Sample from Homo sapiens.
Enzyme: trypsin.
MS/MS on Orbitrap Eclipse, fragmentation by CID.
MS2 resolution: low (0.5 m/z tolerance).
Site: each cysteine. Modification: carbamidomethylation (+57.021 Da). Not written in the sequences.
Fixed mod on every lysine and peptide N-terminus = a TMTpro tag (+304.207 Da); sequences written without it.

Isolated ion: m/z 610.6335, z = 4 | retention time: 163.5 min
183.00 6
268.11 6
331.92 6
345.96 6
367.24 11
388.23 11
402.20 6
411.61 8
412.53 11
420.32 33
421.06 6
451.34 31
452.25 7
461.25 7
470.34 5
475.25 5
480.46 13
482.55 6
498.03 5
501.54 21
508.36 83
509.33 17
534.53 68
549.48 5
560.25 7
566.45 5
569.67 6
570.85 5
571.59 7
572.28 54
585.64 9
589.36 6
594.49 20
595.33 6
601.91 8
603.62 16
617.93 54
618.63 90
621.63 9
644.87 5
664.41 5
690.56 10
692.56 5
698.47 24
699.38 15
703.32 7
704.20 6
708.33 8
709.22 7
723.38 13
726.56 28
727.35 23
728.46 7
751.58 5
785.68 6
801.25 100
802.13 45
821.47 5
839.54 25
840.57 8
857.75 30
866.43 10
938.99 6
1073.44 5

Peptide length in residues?
The peptide is 14 residues long.

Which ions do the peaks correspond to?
{"451.34": "y1", "508.36": "y2", "726.56": "y3", "839.54": "y4", "420.32": "y4++", "603.62": "y8++", "475.25": "b2", "703.32": "b4", "617.93": "b6++", "723.38": "b8++", "751.58": "b9++", "801.25": "b10++", "857.75": "b11++", "821.47": "y4-H2O", "452.25": "y1 M+1", "509.33": "y2 M+1", "840.57": "y4 M+1"}

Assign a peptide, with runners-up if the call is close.
GLIDVKPLGVIW[+31.9898]GK (confidence 0.90)

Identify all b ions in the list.
b2, b4, b6, b8, b9, b10 and b11.

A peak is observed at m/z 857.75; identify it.
m/z: 857.75 | Ion: b11++ | Description: the first 11 residues (GLIDVKPLGVI), charge 2+

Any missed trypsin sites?
There are none.